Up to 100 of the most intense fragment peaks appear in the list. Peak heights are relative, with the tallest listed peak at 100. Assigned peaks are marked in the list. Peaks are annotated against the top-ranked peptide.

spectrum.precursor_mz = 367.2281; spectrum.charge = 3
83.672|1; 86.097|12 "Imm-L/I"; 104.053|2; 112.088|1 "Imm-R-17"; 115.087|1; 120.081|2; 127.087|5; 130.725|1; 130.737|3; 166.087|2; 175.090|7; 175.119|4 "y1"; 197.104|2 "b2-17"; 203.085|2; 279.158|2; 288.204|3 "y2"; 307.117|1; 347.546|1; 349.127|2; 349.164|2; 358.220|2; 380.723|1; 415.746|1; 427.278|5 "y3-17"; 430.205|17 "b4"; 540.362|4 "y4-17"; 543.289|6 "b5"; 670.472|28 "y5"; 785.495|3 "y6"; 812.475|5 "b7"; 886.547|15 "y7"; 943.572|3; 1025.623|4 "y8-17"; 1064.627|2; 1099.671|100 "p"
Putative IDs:
  GRTDLLRLR (prob. 0.99)
Mods: none
Matched intensity: 83%
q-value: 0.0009
Organism: Homo sapiens
Observed mass: 1098.662 Da
Residues the ladder does not order: G1-R2, L6-R7

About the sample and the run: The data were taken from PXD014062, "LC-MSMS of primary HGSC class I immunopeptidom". The specimen is from Homo sapiens. The peptides went into the measurement without being digested by a protease. The instrument used was Q Exactive HF.